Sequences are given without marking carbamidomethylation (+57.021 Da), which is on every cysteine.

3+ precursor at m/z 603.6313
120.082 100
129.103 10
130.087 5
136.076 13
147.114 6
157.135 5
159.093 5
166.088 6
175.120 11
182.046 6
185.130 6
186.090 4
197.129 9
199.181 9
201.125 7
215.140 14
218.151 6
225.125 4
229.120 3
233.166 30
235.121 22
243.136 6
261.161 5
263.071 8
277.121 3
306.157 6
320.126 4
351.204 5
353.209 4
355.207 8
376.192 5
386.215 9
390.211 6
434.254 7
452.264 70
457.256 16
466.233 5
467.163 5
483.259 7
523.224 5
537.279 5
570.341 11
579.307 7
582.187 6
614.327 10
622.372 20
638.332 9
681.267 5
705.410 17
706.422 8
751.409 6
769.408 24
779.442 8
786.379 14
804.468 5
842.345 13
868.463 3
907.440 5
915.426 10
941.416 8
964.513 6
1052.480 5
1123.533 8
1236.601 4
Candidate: FLDM(+15.99)FGDVVM(+15.99)GIPHAK
Chance of being right: 99%
Other candidates: n/a
PTMs: oxidation on M4 and oxidation on M10
Calculated mass: 1807.8637 Da
Error: +4.6 ppm
Share of listed intensity explained: 58%
Backbone bonds with an ion: 11 of 15
Precursor neutral mass: 1807.872 Da
Order not fixed by the main ion series: F1-L2, F5-D7, G11-I12
Peak identities: 120.082: immonium F; 452.264: y4+; 233.166: a2+; 769.408: y7+; 235.121: internal-PH; 622.372: y6+; 705.410: y7-CH4SO+; 842.345: b7+; 129.103: y1-H2O+; 263.071: internal-DM(+15.99); 941.416: b8+; 355.207: y3+; 434.254: y4-H2O+; 201.125: y2-NH3+; 306.157: internal-PHA; 218.151: y2+; 147.114: y1+; 261.161: b2+; 467.163: internal-DM(+15.99)FG; 130.087: y1-NH3+; 523.224: b4+; 376.192: b3+; 320.126: internal-FGD; 229.120: internal-LD

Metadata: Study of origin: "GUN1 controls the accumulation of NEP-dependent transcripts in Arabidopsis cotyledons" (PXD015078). Sample from Arabidopsis thaliana. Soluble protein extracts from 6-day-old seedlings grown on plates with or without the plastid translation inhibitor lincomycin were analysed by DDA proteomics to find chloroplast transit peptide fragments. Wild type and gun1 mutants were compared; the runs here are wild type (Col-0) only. The sample was digested using trypsin. MS instrument: Q Exactive.